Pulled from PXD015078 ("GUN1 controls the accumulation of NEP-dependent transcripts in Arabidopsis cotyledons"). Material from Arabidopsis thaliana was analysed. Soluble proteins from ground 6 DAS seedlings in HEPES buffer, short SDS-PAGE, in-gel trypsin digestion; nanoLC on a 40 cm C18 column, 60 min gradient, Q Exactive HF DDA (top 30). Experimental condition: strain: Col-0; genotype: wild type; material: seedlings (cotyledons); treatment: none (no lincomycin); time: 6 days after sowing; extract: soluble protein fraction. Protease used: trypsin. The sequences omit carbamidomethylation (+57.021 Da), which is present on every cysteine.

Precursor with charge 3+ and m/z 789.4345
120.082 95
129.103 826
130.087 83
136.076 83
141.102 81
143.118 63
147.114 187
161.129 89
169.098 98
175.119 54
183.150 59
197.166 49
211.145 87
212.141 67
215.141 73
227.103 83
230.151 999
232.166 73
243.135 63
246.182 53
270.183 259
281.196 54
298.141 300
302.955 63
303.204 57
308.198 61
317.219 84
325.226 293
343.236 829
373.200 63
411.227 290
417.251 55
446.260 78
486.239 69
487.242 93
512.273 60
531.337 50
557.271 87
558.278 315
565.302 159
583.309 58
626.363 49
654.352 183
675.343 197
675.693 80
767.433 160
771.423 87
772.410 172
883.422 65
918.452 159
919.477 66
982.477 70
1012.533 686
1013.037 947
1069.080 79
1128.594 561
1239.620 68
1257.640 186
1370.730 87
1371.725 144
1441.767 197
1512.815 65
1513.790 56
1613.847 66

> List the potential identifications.
TKIPAELTAALEPIKDNDEAVK (0.99)

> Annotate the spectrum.
230.151 -> b2, 1013.037 -> y19(2+) isotope, 343.236 -> b3, 129.103 -> y1-H2O, 1012.533 -> y19(2+), 1128.594 -> y10, 298.141 -> int(PAE), 325.226 -> b3-H2O, 411.227 -> int(IPAE), 1441.767 -> y13, 675.343 -> y6, 147.114 -> y1, 1257.640 -> y11, 918.452 -> y8, 1371.725 -> y12 isotope, 169.098 -> int(PA), 1370.730 -> y12, 211.145 -> int(IP), 317.219 -> y3, 227.103 -> int(EP), 130.087 -> y1-NH3, 141.102 -> int(PA-CO), 1069.080 -> y20(2+), 446.260 -> y4, 215.141 -> int(LT), 1239.620 -> y11-H2O, 212.141 -> b2-H2O, 919.477 -> y17-H2O(2+), 1613.847 -> y15, 1512.815 -> y14, 243.135 -> int(EL), 512.273 -> int(PAELT), 183.150 -> int(IP-CO), 583.309 -> int(PAELTA), 246.182 -> y2

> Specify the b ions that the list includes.
b2 and b3.

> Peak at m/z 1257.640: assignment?
The ion observed at m/z 1257.640 is y11. It represents the last 11 residues (EPIKDNDEAVK), charge 1+.

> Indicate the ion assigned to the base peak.
For m/z 230.151, the assignment is b2: the first 2 residues (TK), charge 1+.